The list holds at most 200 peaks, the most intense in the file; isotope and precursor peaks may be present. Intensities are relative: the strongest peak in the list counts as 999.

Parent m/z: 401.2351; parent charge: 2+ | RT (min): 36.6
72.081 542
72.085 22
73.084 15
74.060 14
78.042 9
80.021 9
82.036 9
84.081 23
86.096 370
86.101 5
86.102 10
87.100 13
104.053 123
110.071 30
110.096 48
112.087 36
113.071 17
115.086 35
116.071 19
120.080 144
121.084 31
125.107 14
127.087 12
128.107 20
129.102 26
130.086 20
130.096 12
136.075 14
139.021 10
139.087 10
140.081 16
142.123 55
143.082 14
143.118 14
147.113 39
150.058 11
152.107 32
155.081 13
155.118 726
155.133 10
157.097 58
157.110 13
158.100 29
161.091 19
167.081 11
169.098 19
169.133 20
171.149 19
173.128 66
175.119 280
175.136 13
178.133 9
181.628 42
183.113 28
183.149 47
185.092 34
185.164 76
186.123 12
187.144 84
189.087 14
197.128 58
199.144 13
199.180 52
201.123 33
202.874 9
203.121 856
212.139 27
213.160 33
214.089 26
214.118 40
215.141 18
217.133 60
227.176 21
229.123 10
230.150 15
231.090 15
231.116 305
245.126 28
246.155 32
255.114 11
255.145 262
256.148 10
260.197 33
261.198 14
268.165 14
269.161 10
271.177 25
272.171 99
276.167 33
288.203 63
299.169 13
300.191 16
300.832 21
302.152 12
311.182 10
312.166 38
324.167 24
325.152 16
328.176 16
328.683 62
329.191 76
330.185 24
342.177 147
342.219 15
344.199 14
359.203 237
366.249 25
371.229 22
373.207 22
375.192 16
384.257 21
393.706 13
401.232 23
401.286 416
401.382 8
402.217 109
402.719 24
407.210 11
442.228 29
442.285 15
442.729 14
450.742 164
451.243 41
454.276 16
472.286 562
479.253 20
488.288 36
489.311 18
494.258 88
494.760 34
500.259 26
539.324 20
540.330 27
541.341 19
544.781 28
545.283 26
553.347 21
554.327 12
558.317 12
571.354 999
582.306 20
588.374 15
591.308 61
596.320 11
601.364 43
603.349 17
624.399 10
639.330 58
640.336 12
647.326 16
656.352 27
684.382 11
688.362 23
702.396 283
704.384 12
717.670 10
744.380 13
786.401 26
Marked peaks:
175.119 → y1 +R
272.171 → y2 +P
359.203 → y3 +S
472.286 → y4 +I
571.354 → y5 +V
702.396 → y6 +M
231.116 → b2 +VM
330.185 → b3 +V
157.110 → y1-18
255.145 → y2-17
342.177 → y3-17
454.276 → y4-18
553.347 → y5-18
554.327 → y5-17
684.382 → y6-18
203.121 → a2
401.232 → p^2
157.097 → SP-28 internal
167.081 → SP-18 internal
173.128 → IS-28 internal
183.113 → IS-18 internal
185.092 → SP internal
185.164 → VI-28 internal
201.123 → IS internal
213.160 → VI internal
300.191 → VIS internal
344.199 → MVI internal
72.081 → imm V
86.096 → imm L/I
104.053 → imm M
112.087 → imm R-17
73.084 → imm V 13C
87.100 → imm L/I 13C
256.148 → y2-17 13C
Proposed peptide: VMVISPR, probability 99%
Mods: none | Theoretical neutral mass: 800.4578 Da | Mass error: -2.7 ppm | Intensity explained: 56% | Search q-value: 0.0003

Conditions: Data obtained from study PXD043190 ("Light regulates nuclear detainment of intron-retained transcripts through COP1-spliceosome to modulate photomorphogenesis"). The sample material stems from Arabidopsis thaliana. The study asks how light and the E3 ligase COP1 control intron retention and nuclear detainment of intron-retained transcripts through the spliceosome during Arabidopsis seedling photomorphogenesis. For this proteomics part, tagged dominant cop1-6 suppressor proteins (DCS1–DCS6) were immunoprecipitated from overexpression lines, and co-purified proteins were identified to define the DCS interactomes and their links to the spliceosome. Sample details: genotype: DCS2 overexpression (YFP tag); treatment: immunoprecipitation bait DCS2 (YFP tag). Proteins were cut into peptides with trypsin. Spectra were acquired by HCD fragmentation; the instrument was Orbitrap Fusion.